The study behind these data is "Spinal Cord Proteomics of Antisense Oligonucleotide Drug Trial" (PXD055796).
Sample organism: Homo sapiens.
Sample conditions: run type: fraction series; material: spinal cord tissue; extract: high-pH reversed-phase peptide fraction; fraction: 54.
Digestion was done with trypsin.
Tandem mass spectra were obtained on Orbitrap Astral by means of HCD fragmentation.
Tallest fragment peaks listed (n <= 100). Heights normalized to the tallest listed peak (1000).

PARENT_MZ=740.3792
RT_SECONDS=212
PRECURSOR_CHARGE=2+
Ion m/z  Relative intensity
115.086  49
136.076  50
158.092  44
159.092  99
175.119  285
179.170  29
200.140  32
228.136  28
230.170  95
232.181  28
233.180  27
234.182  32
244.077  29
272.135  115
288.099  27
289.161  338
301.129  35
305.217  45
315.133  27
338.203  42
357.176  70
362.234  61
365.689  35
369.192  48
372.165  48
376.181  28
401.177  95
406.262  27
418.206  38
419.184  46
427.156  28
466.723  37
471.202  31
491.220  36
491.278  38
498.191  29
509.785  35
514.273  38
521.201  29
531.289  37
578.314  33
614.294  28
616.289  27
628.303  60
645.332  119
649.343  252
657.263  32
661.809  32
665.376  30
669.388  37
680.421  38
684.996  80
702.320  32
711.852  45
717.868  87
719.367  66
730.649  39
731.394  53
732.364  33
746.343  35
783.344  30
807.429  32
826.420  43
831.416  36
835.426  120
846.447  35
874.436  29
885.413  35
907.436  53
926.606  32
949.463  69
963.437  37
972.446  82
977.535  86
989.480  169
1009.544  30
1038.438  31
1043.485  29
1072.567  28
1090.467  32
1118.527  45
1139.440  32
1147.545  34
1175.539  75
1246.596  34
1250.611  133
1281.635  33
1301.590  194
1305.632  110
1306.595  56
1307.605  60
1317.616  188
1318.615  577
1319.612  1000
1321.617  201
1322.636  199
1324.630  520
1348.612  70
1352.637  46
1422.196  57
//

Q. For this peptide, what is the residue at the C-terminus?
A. R (arginine).

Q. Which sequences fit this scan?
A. (tmtpro)-GESAWNLENR (99%)

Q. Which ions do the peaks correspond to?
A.
158.092 → y1-NH3
159.092 → immonium W
175.119 → y1
272.135 → y2-NH3
289.161 → y2
305.217 → cleaved tag
357.176 → internal-NLE
362.234 → b1
372.165 → internal-AWN
401.177 → y3-NH3
418.206 → y3
491.278 → b2
531.289 → y4
578.314 → b3
628.303 → y5-NH3
645.332 → y5
649.343 → b4
807.429 → a5
831.416 → y6
835.426 → b5
885.413 → y7-NH3
949.463 → b6
972.446 → y8-NH3
989.480 → y8
1118.527 → y9
1305.632 → b9